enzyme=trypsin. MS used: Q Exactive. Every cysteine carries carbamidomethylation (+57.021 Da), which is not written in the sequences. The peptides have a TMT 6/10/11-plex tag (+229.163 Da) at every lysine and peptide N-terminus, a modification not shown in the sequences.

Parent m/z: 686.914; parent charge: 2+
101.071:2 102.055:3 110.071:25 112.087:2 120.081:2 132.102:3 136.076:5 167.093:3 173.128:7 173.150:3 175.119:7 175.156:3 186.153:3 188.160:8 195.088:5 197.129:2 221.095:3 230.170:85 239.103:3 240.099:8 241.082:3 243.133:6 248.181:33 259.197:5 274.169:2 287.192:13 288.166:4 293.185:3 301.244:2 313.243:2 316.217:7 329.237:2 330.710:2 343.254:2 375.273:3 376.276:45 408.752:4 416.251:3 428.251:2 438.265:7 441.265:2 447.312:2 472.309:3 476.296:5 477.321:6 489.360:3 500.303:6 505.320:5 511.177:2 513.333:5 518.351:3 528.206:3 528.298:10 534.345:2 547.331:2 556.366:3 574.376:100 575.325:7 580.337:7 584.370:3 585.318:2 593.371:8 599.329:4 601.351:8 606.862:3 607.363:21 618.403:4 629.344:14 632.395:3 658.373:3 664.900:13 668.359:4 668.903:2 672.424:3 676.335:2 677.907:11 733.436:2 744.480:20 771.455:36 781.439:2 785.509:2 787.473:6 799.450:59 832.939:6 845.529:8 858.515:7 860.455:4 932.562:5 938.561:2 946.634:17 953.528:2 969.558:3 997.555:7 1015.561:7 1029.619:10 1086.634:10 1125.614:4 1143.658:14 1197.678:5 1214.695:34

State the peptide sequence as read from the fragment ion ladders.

Precursor: m/z 686.914; charge: 2+; neutral mass: 1371.813 Da.

Starting from water plus a proton (19.018), the y series reads from the C-terminus:
y1 376.276: +357.258 = K(+229.16)
y2 477.321: +101.045 = T
y3 574.376: +97.055 = P
y5 744.480: +170.104 = a gap that could be A + V, or G + L/I
y6 845.529: +101.049 = T
y7 932.562: +87.033 = S
y8 1029.619: +97.057 = P
y9 1086.634: +57.015 = G
Difference between MH+ and the last y ion: 286.19 = G with the terminal +229.16

Take a proton (1.007) as the start and read the b series from the N-terminus:
b1 287.192: +286.185 = G with the terminal +229.16
b3 441.265: +154.073 = a gap that could be G + P
b4 528.298: +87.033 = S
b5 629.344: +101.046 = T
b7 799.450: +170.106 = a gap that could be A + V, or G + L/I
b9 997.555: +198.105 = a gap that could be P + T
The gap from the last b ion to the whole peptide (MH+, less water) is 357.26, which corresponds to K(+229.16)

Result: GGPST[170.106 Da]PTK, incomplete where a mass is shown.

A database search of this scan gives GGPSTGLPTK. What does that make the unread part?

- GL: calculated 170.106, observed 170.106
Peptide mass: 1371.813 Da (calculated).

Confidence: 99%
Peaks accounted for:
tag ion: 230.170
a1: 259.197
b1: 287.192
a2: 316.217
y1: 376.276
b3: 441.265
y2: 477.321
a4: 500.303
b4: 528.298
y3-H2O: 556.366
y3: 574.376
a5: 601.351
b5: 629.344
b6-H2O: 668.359
precursor-H2O++: 677.907
y5: 744.480
a7: 771.455
b7-H2O: 781.439
b7: 799.450
y6: 845.529
y7: 932.562
a9: 969.558
b9: 997.555
y8: 1029.619
y9: 1086.634